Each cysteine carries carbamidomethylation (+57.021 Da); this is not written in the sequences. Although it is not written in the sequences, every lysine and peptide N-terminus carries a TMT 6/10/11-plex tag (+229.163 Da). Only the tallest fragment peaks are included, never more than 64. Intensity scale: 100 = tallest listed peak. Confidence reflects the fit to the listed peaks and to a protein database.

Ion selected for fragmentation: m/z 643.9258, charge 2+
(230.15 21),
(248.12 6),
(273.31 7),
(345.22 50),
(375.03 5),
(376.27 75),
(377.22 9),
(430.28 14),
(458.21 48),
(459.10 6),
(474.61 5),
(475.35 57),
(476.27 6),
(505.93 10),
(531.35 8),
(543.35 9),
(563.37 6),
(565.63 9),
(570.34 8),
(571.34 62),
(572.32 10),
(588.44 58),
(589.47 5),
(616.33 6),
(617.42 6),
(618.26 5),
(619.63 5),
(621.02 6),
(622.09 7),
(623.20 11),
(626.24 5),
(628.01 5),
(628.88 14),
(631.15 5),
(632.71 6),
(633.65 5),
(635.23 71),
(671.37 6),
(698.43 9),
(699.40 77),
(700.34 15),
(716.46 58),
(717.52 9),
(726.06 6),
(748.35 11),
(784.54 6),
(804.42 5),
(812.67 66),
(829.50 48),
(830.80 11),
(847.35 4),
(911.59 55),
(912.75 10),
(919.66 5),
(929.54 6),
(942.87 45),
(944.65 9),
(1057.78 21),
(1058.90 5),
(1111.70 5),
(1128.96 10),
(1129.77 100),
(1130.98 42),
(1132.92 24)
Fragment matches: 376.27 y1, 475.35 y2, 588.44 y3, 716.46 y4, 829.50 y5, 345.22 b1, 458.21 b2, 571.34 b3, 699.40 b4, 911.59 b6, 570.34 y3-18, 698.43 y4-18, 430.28 a2, 543.35 a3, 671.37 a4, 784.54 a5, 635.23 prec-18^2+, 377.22 y1 iso1, 459.10 b2 iso1, 476.27 y2 iso1, 572.32 b3 iso1, 589.47 y3 iso1, 700.34 b4 iso1, 717.52 y4 iso1, 912.75 b6 iso1
Leading candidate: DLLQLVK [99%]
PTMs: only the fixed ones
Chemical formula: C54[13C]8H109N11[15N]2O15
Share of listed intensity explained: 59%
Cleavages seen: 6 of 6
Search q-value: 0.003
Peptide ends: one end was not made by the enzyme
Residues whose order the peaks leave open: none

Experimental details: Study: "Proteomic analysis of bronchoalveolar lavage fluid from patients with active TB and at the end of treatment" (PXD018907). The sample material stems from Homo sapiens. Recorded for this sample: material: bronchoalveolar lavage fluid supernatant; mixed groups: active TB pretreatment and end of treatment in one TMT set; extract: albumin and IgG depleted, C18 StageTip fractionated peptides; fraction: fraction 8. Proteolytic enzyme: trypsin. Tandem mass spectra were obtained on Orbitrap Fusion Lumos by means of CID fragmentation. Fragment tolerance: 0.5 m/z.